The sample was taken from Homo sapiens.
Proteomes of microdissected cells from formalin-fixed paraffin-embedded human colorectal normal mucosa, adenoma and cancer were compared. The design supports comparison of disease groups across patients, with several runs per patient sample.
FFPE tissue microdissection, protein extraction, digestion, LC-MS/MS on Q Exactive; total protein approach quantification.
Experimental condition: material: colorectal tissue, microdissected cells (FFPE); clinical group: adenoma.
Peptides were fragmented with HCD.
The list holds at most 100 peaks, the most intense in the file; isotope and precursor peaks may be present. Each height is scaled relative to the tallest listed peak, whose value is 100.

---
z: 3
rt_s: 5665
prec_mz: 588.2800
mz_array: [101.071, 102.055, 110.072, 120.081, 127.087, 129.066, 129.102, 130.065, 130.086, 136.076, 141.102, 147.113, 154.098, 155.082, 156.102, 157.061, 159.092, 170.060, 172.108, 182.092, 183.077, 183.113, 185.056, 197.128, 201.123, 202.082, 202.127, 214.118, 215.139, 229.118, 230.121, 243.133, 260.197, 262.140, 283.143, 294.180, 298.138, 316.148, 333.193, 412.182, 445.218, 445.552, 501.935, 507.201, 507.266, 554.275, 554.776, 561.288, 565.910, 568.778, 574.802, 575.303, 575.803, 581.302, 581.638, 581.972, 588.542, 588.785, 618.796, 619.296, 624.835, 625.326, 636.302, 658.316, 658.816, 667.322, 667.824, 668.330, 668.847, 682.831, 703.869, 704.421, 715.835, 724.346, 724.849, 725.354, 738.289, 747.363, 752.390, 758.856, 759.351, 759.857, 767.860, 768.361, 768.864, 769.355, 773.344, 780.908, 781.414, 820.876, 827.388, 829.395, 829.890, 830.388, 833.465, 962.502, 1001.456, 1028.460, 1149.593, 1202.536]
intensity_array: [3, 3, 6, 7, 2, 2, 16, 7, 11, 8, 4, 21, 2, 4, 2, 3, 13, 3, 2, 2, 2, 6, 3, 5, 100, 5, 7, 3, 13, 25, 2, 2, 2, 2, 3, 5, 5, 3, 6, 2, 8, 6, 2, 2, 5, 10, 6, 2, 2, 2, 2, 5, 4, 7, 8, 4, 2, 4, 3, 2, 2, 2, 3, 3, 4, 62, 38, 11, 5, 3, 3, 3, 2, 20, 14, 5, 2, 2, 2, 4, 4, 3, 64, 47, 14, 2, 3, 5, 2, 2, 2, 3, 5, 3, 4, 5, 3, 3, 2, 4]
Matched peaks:
ion	m/z
y(1)+	147.113
y(2)+	333.193
y(5)+	636.302
y(9)++	554.275
y(10)++	618.796
y(11)++	667.322
y(12)++	724.346
y(13)++	767.860
b(2)+	229.118
b(3)+	316.148
y(1)-H2O+	129.102
y(1)-NH3+	130.086
y(11)-H2O++	658.316
y(11)-NH3++	658.816
y(13)-H2O++	758.856
b(3)-H2O+	298.138
b(4)-H2O+	412.182
a(2)+	201.123
int. SN	202.082
immonium E	102.055
immonium W	159.092
a(2)+ M+1	202.127
b(2)+ M+1	230.121
y(9)++ M+1	554.776
y(10)++ M+1	619.296
y(11)++ M+1	667.824
y(11)++ M+2	668.330
y(12)++ M+1	724.849
y(12)++ M+2	725.354
y(13)-H2O++ M+1	759.351
y(13)-H2O++ M+2	759.857
y(13)++ M+1	768.361
y(13)++ M+2	768.864
Putative IDs:
#1 DLSNPESRVEESSWK | near certain
Chemical formula: C74H115N21O29
Calculated monoisotopic mass: 1761.8170 Da
Mass error: +0.7 ppm
Intensity explained: 69%
Bond coverage: 8 of 14
Taxon: Homo sapiens
Measured neutral mass: 1761.818 Da
Residues whose order the peaks leave open: D1-L2, S7-E10, E11-S13